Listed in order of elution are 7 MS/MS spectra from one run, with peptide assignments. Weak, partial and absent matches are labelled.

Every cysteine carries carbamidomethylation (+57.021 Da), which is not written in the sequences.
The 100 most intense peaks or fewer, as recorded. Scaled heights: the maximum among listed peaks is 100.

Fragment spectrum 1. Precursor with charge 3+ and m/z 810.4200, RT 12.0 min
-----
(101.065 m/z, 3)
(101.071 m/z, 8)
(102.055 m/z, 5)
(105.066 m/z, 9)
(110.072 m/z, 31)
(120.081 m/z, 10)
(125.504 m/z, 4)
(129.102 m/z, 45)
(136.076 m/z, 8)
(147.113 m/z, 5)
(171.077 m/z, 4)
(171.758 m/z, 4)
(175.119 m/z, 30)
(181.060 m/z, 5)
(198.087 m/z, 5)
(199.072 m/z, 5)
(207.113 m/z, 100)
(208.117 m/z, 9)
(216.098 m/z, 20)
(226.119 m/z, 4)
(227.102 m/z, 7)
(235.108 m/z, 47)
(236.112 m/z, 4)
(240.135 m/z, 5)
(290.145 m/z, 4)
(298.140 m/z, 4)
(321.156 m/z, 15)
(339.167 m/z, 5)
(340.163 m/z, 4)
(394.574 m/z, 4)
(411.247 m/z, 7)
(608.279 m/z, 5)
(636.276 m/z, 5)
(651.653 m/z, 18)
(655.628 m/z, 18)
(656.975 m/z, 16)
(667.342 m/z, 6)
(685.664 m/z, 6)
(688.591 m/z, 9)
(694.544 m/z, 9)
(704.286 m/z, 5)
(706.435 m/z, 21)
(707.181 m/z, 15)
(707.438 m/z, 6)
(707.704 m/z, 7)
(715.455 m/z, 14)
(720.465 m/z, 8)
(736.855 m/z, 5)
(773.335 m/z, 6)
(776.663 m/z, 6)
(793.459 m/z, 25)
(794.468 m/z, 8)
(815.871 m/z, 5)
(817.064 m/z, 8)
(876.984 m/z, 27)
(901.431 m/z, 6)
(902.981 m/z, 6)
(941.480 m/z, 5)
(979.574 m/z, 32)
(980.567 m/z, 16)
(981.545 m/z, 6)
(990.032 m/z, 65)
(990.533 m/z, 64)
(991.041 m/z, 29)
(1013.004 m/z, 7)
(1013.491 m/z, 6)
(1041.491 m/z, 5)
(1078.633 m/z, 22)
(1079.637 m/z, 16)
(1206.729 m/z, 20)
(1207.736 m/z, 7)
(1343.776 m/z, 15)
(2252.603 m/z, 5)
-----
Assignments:
| m/z | ion |
|---|---|
| 175.119 | y1+ |
| 411.247 | y3+ |
| 706.435 | y6+ |
| 793.459 | y7+ |
| 979.574 | y9+ |
| 1078.633 | y10+ |
| 1206.729 | y11+ |
| 1343.776 | y12+ |
| 876.984 | y17++ |
| 990.032 | y19++ |
| 235.108 | b2+ |
| 901.431 | b18-H2O++ |
| 207.113 | a2+ |
| 198.087 | internal SQ-H2O |
| 216.098 | internal SQ |
| 226.119 | internal QP |
| 227.102 | internal PE |
| 298.140 | internal PEA |
| 101.071 | Imm-Q |
| 102.055 | Imm-E |
| 110.072 | Imm-H |
| 120.081 | Imm-F |
| 208.117 | a2+ iso1 |
| 236.112 | b2+ iso1 |
| 707.438 | y6+ iso1 |
| 794.468 | y7+ iso1 |
| 990.533 | y19++ iso1 |
| 991.041 | y19++ iso2 |
| 1079.637 | y10+ iso1 |
| 1207.736 | y11+ iso1 |
Best candidate: SFSQPEAGGSHHKVSVSPVVHVR isolated at M+1
Estimated confidence: fairly confident, 85%
Not ruled out: another sequence or form - doubtful, 15%
Modifications: none
Elemental formula: C106H166N34O32
Bonds covered: 11 of 22
Observed mass: 2428.238 Da (M+1 peak)
Stretches of unproven order: S1-F2, S3-Q4, P5-E6, A7-H11, S15-V16, P18-V20, H21-V22

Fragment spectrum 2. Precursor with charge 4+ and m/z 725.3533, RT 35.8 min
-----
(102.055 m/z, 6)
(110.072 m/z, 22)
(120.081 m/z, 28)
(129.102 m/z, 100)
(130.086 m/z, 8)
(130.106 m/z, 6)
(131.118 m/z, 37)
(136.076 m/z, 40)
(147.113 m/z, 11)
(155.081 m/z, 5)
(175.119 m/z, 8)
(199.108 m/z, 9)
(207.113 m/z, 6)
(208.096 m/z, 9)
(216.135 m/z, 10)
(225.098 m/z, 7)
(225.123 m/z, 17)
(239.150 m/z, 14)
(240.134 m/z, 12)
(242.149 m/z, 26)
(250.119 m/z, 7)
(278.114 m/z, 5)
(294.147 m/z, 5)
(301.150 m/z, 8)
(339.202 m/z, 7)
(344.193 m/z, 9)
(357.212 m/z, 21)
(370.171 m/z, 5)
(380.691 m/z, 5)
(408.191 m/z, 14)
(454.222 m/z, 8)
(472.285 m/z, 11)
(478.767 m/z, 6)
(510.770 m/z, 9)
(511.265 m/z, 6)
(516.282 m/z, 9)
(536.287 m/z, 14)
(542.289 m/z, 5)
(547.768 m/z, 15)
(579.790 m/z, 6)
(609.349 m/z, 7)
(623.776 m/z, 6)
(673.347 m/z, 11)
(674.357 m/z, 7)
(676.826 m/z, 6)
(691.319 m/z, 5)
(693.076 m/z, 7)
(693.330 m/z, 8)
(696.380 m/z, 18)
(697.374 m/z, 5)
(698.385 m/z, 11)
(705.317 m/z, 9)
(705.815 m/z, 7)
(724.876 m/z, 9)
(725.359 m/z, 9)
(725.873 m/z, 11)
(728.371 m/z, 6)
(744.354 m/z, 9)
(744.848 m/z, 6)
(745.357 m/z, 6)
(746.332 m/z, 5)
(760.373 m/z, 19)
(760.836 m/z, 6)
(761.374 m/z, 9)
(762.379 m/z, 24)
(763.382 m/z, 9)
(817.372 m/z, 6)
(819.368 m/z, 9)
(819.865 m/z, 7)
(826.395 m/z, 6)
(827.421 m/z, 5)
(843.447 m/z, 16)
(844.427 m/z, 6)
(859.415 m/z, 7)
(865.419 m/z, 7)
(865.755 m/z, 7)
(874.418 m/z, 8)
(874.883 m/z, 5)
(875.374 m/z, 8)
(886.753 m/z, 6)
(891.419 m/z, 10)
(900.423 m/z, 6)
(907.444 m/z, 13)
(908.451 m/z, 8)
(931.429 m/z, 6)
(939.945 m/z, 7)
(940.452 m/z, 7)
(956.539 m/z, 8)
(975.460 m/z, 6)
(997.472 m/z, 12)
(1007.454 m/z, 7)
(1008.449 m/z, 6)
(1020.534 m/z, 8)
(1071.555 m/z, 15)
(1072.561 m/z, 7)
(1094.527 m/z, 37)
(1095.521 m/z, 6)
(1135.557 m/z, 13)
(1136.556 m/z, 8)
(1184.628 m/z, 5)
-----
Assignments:
| m/z | ion |
|---|---|
| 147.113 | y1+ |
| 294.147 | y2+ |
| 408.191 | y3+ |
| 536.287 | y4+ |
| 673.347 | y5+ |
| 225.123 | y5+++ |
| 760.373 | y6+ |
| 380.691 | y6++ |
| 907.444 | y7+ |
| 454.222 | y7++ |
| 1020.534 | y8+ |
| 510.770 | y8++ |
| 1135.557 | y9+ |
| 1007.454 | y16++ |
| 242.149 | b2+ |
| 542.289 | b5+ |
| 744.354 | b13++ |
| 939.945 | b16++ |
| 129.102 | y1-H2O+ |
| 130.086 | y1-NH3+ |
| 344.193 | y3-CH4SO+ |
| 472.285 | y4-CH4SO+ |
| 609.349 | y5-CH4SO+ |
| 696.380 | y6-CH4SO+ |
| 843.447 | y7-CH4SO+ |
| 478.767 | y8-CH4SO++ |
| 1071.555 | y9-CH4SO+ |
| 817.372 | b14-NH3++ |
| 931.429 | b16-NH3++ |
| 725.359 | precursor++++ |
| 301.150 | internal KGD |
| 102.055 | Imm-E |
| 110.072 | Imm-H |
| 120.081 | Imm-F |
| 136.076 | Imm-Y |
| 130.106 | y1-H2O+ iso1 |
| 674.357 | y5+ iso1 |
| 761.374 | y6+ iso1 |
| 908.451 | y7+ iso1 |
| 940.452 | b16++ iso1 |
| 1072.561 | y9-CH4SO+ iso1 |
| 1136.556 | y9+ iso1 |
Best candidate: IQKGDSKKDDEENYLDLFSHKNM[Oxidation]K
Estimated confidence: confident, 99%
Not ruled out: nothing close
Modifications: oxidation on M23
Elemental formula: C124H196N34O44S
Bonds covered: 13 of 23
Observed mass: 2897.384 Da
Stretches of unproven order: I1-Q2, K3-D5, S6-K8, D9-N13, Y14-L15

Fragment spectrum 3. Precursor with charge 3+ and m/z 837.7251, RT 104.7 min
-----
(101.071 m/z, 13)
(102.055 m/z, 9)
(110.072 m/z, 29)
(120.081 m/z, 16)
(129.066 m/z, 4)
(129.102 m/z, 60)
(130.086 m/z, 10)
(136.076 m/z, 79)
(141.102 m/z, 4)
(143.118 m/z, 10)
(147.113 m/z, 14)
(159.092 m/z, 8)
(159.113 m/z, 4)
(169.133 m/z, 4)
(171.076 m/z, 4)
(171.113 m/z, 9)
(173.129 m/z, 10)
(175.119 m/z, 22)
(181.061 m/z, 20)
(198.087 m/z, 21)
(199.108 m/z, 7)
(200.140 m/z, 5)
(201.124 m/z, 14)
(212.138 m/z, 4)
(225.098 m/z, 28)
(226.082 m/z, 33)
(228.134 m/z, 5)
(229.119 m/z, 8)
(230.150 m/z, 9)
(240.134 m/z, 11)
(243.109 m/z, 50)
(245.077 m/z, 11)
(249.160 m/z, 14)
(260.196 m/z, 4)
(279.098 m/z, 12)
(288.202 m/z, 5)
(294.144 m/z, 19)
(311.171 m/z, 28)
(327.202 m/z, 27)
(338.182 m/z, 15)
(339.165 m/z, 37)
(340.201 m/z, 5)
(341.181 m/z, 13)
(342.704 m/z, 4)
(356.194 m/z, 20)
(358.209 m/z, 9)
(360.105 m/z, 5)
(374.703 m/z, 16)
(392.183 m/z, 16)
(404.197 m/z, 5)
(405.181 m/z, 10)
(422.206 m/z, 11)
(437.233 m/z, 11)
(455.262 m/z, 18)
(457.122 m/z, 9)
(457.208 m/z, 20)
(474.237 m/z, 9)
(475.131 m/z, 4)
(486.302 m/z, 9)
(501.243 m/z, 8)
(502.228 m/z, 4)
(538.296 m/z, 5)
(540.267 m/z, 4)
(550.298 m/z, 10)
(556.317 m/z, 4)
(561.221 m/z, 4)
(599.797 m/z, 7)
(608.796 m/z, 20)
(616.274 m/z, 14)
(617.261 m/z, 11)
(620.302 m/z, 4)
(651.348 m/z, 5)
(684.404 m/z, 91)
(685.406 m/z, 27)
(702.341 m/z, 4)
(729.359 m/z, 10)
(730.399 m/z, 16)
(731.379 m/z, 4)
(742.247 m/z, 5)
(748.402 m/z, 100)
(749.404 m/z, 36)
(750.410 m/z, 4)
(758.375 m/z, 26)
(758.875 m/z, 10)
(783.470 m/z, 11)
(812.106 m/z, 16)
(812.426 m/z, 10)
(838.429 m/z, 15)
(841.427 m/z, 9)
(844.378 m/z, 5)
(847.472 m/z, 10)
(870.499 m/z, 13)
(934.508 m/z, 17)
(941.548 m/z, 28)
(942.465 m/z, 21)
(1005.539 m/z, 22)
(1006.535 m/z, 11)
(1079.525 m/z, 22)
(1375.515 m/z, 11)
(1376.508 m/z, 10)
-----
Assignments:
| m/z | ion |
|---|---|
| 147.113 | y1+ |
| 294.144 | y2+ |
| 422.206 | y3+ |
| 550.298 | y4+ |
| 651.348 | y5+ |
| 748.402 | y6+ |
| 374.703 | y6++ |
| 847.472 | y7+ |
| 934.508 | y8+ |
| 1005.539 | y9+ |
| 243.109 | b2+ |
| 356.194 | b3+ |
| 129.102 | y1-H2O+ |
| 130.086 | y1-NH3+ |
| 230.150 | y2-CH4SO+ |
| 358.209 | y3-CH4SO+ |
| 404.197 | y3-H2O+ |
| 405.181 | y3-NH3+ |
| 486.302 | y4-CH4SO+ |
| 684.404 | y6-CH4SO+ |
| 730.399 | y6-H2O+ |
| 731.379 | y6-NH3+ |
| 342.704 | y6-CH4SO++ |
| 783.470 | y7-CH4SO+ |
| 870.499 | y8-CH4SO+ |
| 941.548 | y9-CH4SO+ |
| 225.098 | b2-H2O+ |
| 226.082 | b2-NH3+ |
| 338.182 | b3-H2O+ |
| 339.165 | b3-NH3+ |
| 501.243 | b4-H2O+ |
| 502.228 | b4-NH3+ |
| 616.274 | b5-H2O+ |
| 617.261 | b5-NH3+ |
| 729.359 | b6-H2O+ |
| 844.378 | b7-H2O+ |
| 1375.515 | b12-H2O+ |
| 101.071 | a1+ |
| 143.118 | internal GI-CO |
| 171.113 | internal GI |
| 199.108 | internal PT |
| 200.140 | internal NL-CO |
| 201.124 | internal DL-CO |
| 228.134 | internal NL |
| 229.119 | internal DL |
| 245.077 | internal DE |
| 279.098 | internal YD |
| 327.202 | internal PTK |
| 360.105 | internal DED |
| 392.183 | internal LYD |
| 455.262 | internal PTKQ |
| 475.131 | internal DEDD |
| 102.055 | Imm-E |
| 136.076 | Imm-Y |
| 685.406 | y6-CH4SO+ iso1 |
| 749.404 | y6+ iso1 |
| 750.410 | y6+ iso2 |
| 1006.535 | y9+ iso1 |
| 1376.508 | b12-H2O+ iso1 |
Best candidate: QNLYDLDEDDDGIASVPTKQM[Oxidation]K
Estimated confidence: confident, 99%
Not ruled out: nothing close
Modifications: oxidation on M21
Elemental formula: C105H167N27O42S
Bonds covered: 11 of 21
Observed mass: 2510.153 Da
Stretches of unproven order: Q1-N2, Y4-I13

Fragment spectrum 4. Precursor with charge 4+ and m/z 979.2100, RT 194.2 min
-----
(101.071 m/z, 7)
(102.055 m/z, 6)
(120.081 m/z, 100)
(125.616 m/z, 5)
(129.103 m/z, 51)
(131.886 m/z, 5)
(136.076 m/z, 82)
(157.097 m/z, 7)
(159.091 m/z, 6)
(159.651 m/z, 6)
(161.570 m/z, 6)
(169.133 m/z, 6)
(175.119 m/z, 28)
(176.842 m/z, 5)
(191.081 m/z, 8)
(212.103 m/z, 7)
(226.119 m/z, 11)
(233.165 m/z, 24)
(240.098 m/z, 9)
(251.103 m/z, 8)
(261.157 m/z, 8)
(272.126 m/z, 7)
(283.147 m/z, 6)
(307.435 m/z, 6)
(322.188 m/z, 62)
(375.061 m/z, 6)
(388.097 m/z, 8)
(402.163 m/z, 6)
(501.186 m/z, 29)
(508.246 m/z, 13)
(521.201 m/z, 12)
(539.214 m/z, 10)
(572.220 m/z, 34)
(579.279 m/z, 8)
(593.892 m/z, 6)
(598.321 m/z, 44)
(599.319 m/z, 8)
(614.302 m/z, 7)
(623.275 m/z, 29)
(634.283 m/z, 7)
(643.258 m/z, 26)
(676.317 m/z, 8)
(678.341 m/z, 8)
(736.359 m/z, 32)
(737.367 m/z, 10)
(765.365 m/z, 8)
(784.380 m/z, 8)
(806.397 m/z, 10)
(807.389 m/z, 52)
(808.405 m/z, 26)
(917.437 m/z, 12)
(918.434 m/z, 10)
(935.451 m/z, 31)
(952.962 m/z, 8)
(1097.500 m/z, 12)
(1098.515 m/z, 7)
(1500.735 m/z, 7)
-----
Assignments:
| m/z | ion |
|---|---|
| 175.119 | y1+ |
| 322.188 | y2+ |
| 508.246 | y4+ |
| 623.275 | y5+ |
| 736.359 | y6+ |
| 807.389 | y7+ |
| 935.451 | y8+ |
| 157.097 | b2+ |
| 272.126 | b3+ |
| 917.437 | y8-H2O+ |
| 129.103 | a2+ |
| 101.071 | Imm-Q |
| 102.055 | Imm-E |
| 120.081 | Imm-F |
| 136.076 | Imm-Y |
| 737.367 | y6+ iso1 |
| 918.434 | y8-H2O+ iso1 |
Best candidate: GVDYN[Deamidated]AEIPFEKKPALGFYDTSEENYQALDADFR
Estimated confidence: doubtful, 35%
Not ruled out: GVDYNAEIPFEKKPALGFYDTSEENYQALDADFR isolated at M+1 - doubtful, 35%; GVDYNAEIPFEKKPALGFYDTSEEN[Deamidated]YQALDADFR - doubtful, 20%
Observed mass: 3912.811 Da

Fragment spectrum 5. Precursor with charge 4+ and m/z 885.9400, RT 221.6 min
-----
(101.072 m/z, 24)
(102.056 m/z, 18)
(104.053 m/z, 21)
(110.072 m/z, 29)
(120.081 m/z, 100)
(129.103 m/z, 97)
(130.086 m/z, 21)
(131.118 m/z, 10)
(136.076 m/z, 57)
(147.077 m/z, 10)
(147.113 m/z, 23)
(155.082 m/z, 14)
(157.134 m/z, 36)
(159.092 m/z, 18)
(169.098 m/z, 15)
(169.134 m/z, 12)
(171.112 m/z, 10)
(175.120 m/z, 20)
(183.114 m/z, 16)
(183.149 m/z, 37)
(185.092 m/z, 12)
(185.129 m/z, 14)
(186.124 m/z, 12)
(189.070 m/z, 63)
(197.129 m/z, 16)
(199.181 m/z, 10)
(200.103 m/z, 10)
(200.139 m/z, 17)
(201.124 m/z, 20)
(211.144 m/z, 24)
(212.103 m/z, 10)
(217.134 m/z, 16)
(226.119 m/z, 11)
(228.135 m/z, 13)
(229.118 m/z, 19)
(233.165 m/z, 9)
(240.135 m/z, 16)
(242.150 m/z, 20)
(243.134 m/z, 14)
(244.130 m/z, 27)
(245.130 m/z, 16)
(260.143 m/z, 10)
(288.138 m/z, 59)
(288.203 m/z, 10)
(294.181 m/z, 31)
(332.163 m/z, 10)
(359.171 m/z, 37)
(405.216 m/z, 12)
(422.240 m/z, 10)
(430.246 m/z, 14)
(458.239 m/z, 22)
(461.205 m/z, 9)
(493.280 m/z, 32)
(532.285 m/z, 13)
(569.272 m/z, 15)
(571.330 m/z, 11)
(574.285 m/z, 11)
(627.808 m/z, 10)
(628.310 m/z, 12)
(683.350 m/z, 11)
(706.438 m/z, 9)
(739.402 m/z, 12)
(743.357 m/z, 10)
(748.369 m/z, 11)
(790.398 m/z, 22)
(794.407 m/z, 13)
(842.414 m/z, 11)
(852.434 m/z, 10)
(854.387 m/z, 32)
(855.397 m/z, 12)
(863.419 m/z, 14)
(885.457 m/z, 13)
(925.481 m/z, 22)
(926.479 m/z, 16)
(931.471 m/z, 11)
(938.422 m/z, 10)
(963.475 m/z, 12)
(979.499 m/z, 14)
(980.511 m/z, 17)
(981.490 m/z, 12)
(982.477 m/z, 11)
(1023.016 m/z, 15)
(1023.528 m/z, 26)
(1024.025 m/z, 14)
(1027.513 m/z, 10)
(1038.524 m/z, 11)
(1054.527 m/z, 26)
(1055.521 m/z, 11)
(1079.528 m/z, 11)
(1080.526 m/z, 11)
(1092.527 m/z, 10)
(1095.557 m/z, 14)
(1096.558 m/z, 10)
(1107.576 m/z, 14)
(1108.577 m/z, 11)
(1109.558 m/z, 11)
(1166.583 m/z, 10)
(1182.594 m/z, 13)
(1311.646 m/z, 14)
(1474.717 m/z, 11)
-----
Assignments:
| m/z | ion |
|---|---|
| 147.113 | y1+ |
| 294.181 | y2+ |
| 422.240 | y3+ |
| 493.280 | y4+ |
| 739.402 | y6+ |
| 925.481 | y8+ |
| 1054.527 | y9+ |
| 1182.594 | y10+ |
| 1311.646 | y11+ |
| 1474.717 | y12+ |
| 794.407 | y13++ |
| 1023.528 | y17++ |
| 189.070 | b2+ |
| 288.138 | b3+ |
| 627.808 | b11++ |
| 748.369 | b13++ |
| 129.103 | y1-H2O+ |
| 130.086 | y1-NH3+ |
| 405.216 | y3-NH3+ |
| 260.143 | a3+ |
| 101.072 | Imm-Q |
| 102.056 | Imm-E |
| 104.053 | Imm-M |
| 110.072 | Imm-H |
| 120.081 | Imm-F |
| 136.076 | Imm-Y |
| 628.310 | b11++ iso1 |
| 926.479 | y8+ iso1 |
| 1024.025 | y17++ iso1 |
Best candidate: MGVVECAKHELLQPFN[Deamidated]VLYEKEGEFVAQFK
Estimated confidence: tentative, 50%
Not ruled out: MGVVECAKHELLQPFNVLYEKEGEFVAQFK isolated at M+1 - doubtful, 30%; MGVVECAKHELLQ[Deamidated]PFNVLYEKEGEFVAQFK - doubtful, 10%
Observed mass: 3539.731 Da

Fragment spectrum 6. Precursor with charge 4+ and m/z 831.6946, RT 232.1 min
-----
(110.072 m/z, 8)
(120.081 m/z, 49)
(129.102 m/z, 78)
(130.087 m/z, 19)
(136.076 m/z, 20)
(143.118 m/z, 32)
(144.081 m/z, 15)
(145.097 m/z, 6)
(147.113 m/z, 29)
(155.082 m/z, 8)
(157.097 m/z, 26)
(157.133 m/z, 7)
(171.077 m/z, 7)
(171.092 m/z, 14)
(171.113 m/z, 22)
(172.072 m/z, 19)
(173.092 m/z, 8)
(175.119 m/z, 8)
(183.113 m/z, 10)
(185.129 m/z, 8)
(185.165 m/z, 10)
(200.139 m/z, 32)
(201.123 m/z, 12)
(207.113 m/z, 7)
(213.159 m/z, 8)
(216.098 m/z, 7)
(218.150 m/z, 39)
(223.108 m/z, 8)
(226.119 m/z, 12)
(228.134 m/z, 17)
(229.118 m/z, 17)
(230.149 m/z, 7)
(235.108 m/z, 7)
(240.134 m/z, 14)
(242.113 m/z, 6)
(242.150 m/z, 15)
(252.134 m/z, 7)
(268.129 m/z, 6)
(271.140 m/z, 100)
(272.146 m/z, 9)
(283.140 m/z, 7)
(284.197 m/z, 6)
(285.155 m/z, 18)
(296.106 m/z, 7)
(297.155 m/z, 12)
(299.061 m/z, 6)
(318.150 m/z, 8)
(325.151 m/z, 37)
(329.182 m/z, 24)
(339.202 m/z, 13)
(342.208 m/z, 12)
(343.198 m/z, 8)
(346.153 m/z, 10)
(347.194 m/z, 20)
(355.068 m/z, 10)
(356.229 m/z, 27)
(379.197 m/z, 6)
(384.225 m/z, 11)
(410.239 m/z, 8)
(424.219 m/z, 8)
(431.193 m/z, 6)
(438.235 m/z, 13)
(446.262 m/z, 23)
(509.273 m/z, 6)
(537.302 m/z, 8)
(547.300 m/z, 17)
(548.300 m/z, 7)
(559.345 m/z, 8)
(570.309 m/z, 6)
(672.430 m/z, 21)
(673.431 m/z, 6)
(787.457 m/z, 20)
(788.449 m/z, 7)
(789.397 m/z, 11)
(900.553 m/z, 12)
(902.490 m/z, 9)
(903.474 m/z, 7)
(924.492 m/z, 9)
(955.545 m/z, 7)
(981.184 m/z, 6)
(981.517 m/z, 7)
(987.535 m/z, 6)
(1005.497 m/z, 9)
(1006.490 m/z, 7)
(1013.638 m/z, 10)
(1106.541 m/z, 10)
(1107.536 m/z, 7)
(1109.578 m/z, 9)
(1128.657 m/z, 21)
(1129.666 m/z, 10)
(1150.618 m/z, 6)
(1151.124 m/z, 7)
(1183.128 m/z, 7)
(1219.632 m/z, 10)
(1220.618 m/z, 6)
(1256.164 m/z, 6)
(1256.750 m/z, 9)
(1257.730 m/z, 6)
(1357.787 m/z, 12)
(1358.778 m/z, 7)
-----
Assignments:
| m/z | ion |
|---|---|
| 147.113 | y1+ |
| 218.150 | y2+ |
| 347.194 | y3+ |
| 446.262 | y4+ |
| 559.345 | y5+ |
| 672.430 | y6+ |
| 787.457 | y7+ |
| 900.553 | y8+ |
| 1013.638 | y9+ |
| 1128.657 | y10+ |
| 1256.750 | y11+ |
| 1357.787 | y12+ |
| 1256.164 | y21++ |
| 157.097 | b2+ |
| 271.140 | b3+ |
| 384.225 | b4+ |
| 130.087 | y1-NH3+ |
| 200.139 | y2-H2O+ |
| 201.123 | y2-NH3+ |
| 329.182 | y3-H2O+ |
| 424.219 | b5-NH3+ |
| 537.302 | b6-NH3+ |
| 129.102 | a2+ |
| 356.229 | a4+ |
| 143.118 | internal LG-CO |
| 145.097 | internal AT-CO |
| 155.082 | internal AT-H2O |
| 157.133 | internal LA-CO |
| 171.113 | internal LG |
| 172.072 | internal GN |
| 173.092 | internal AT |
| 185.129 | internal LA |
| 185.165 | internal LV-CO |
| 207.113 | internal SF-CO |
| 213.159 | internal LV |
| 228.134 | internal NL |
| 229.118 | internal DL |
| 230.149 | internal TK |
| 235.108 | internal SF |
| 242.150 | internal GLA |
| 284.197 | internal LGL |
| 285.155 | internal GNL |
| 343.198 | internal GLAT |
| 120.081 | Imm-F |
| 272.146 | b3+ iso1 |
| 673.431 | y6+ iso1 |
| 1129.666 | y10+ iso1 |
Best candidate: VGNLGLATSFFNEKNM[Oxidation]NITKDLLDLLVEAK
Estimated confidence: confident, 99%
Not ruled out: nothing close
Modifications: oxidation on M16
Elemental formula: C148H243N37O47S
Bonds covered: 16 of 29
Observed mass: 3322.749 Da
Stretches of unproven order: V1-G2, G5-S9, F10-I18

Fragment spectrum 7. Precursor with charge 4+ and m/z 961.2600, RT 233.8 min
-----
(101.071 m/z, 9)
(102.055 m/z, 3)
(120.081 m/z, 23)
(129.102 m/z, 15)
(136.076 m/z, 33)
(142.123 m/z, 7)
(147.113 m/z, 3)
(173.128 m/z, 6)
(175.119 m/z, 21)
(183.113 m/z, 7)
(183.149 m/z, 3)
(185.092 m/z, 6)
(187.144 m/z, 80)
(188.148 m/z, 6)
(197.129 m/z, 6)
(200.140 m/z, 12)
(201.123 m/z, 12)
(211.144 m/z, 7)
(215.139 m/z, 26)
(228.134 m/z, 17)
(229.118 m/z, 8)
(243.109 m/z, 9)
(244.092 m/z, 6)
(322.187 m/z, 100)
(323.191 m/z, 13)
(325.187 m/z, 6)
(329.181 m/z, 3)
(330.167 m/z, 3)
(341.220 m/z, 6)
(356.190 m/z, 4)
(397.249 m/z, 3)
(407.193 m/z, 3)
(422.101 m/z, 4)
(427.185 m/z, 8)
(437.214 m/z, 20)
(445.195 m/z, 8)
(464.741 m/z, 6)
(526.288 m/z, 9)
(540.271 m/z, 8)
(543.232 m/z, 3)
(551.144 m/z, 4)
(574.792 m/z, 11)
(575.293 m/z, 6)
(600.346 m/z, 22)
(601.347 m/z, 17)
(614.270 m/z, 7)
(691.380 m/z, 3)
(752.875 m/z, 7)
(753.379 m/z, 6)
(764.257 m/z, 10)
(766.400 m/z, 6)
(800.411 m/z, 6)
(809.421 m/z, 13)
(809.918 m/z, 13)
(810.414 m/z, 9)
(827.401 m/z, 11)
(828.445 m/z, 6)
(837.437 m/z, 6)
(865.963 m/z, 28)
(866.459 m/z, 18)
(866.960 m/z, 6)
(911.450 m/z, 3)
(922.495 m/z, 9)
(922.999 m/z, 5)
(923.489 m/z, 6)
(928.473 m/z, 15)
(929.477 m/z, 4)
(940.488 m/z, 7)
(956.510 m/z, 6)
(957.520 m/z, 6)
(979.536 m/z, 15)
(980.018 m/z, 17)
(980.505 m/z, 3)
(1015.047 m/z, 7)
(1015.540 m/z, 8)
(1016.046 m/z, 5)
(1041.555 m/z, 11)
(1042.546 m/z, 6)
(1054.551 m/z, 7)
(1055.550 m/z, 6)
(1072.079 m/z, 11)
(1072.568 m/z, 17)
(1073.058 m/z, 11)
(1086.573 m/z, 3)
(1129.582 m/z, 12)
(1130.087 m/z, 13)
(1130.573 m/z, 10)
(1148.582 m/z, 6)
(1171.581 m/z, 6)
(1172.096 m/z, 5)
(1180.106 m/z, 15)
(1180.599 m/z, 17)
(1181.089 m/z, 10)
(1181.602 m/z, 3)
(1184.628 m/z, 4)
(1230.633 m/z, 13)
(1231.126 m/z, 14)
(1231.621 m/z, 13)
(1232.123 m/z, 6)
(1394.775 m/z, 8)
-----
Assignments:
| m/z | ion |
|---|---|
| 175.119 | y1+ |
| 322.187 | y2+ |
| 437.214 | y3+ |
| 1148.582 | y10+ |
| 574.792 | y10++ |
| 752.875 | y13++ |
| 809.421 | y14++ |
| 865.963 | y15++ |
| 922.495 | y16++ |
| 979.536 | y17++ |
| 1015.047 | y18++ |
| 1072.079 | y19++ |
| 1129.582 | y20++ |
| 1180.106 | y21++ |
| 1230.633 | y22++ |
| 215.139 | b2+ |
| 330.167 | b3+ |
| 445.195 | b4+ |
| 800.411 | b7+ |
| 928.473 | b8+ |
| 464.741 | b8++ |
| 1041.555 | b9+ |
| 691.380 | b12++ |
| 1171.581 | y21-NH3++ |
| 197.129 | b2-H2O+ |
| 427.185 | b4-H2O+ |
| 540.271 | b5-H2O+ |
| 911.450 | b8-NH3+ |
| 187.144 | a2+ |
| 956.510 | precursor-H2O++++ |
| 200.140 | internal LN-CO |
| 201.123 | internal ID-CO |
| 228.134 | internal LN |
| 229.118 | internal ID |
| 243.109 | internal NQ |
| 329.181 | internal NLT |
| 341.220 | internal ILN |
| 101.071 | Imm-Q |
| 120.081 | Imm-F |
| 188.148 | a2+ iso1 |
| 323.191 | y2+ iso1 |
| 575.293 | y10++ iso1 |
| 753.379 | y13++ iso1 |
| 809.918 | y14++ iso1 |
| 810.414 | y14++ iso2 |
| 866.459 | y15++ iso1 |
| 866.960 | y15++ iso2 |
| 922.999 | y16++ iso1 |
| 929.477 | b8+ iso1 |
| 1015.540 | y18++ iso1 |
| 1016.046 | y18++ iso2 |
| 1130.087 | y20++ iso1 |
| 1180.599 | y21++ iso1 |
| 1231.126 | y22++ iso1 |
| 1231.621 | y22++ iso2 |
| 1232.123 | y22++ iso3 |
Best candidate: TIDDLKNQILNLTTDNANILLQIDNARLAADDFR isolated at M+1
Estimated confidence: fairly confident, 85%
Not ruled out: another sequence or form - doubtful, 15%
Modifications: none
Elemental formula: C165H274N48O57
Bonds covered: 20 of 33
Observed mass: 3841.011 Da (M+1 peak)
Stretches of unproven order: T1-I2, L5-N7, L10-L12, Q22-D24, N25-D31

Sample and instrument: Taxon: Homo sapiens. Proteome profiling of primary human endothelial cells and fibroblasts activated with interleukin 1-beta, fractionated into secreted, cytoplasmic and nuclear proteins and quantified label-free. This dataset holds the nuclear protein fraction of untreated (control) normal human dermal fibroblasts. Sample details: material: primary fibroblasts; treatment: untreated control; extract: nuclear protein fraction; method: LC-MS/MS Q Exactive, data-dependent, label-free. The digesting enzyme was trypsin. Precursor fragmentation: HCD.